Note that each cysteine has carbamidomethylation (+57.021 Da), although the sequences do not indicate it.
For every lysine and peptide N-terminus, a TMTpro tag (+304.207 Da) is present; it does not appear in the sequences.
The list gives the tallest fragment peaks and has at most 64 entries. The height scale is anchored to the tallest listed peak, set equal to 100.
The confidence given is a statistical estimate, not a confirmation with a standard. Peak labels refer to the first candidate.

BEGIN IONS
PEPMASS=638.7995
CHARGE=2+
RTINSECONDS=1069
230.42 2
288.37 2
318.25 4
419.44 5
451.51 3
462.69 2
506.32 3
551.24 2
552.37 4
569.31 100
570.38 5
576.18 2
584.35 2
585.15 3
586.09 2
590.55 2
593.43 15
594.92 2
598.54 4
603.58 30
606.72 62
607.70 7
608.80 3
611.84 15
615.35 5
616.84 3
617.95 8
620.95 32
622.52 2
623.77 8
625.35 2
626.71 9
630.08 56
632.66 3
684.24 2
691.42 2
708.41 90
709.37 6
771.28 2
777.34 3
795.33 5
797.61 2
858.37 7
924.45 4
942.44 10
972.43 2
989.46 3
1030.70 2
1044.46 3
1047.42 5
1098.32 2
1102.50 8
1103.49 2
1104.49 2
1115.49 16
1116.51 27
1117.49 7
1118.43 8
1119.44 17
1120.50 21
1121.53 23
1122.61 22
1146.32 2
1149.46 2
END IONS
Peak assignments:
y2-NH3: 318.25
b1: 419.44
b2: 506.32
y4-H2O: 551.24
y4: 569.31
y4+i: 570.38
b3: 593.43
precursor-H2O(2+): 630.08
b4: 708.41
b4+i: 709.37
b5-H2O: 777.34
b5: 795.33
y7: 858.37
b6-H2O: 924.45
b6: 942.44
b7: 1102.50
b7+i: 1103.49
Peptide: NSSDSFCR - near certain, 99%
Mods: only the fixed ones | Calculated monoisotopic mass: 1275.5838 Da | Error: +0.5 ppm | Matched intensity: 46% | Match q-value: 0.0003 | From protein: Tetratricopeptide repeat protein 14 (TTC14, Q96N46) | Protein positions: 628-635 | Species: Homo sapiens | Neutral mass: 1275.584 Da

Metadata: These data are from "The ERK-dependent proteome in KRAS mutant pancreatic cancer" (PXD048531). Organism of origin: Homo sapiens. Sample conditions: material: cultured cells; health: pancreatic ductal adenocarcinoma (KRAS mutant); extract: total peptides (global proteome); multiplexed conditions: SCH772984 1 uM vs vehicle (DMSO), 1 h and 24 h; fraction: 8. Digested with trypsin. Spectra were recorded on Orbitrap Fusion Lumos using CID fragmentation. The fragment scans are low resolution (about ±0.5 m/z).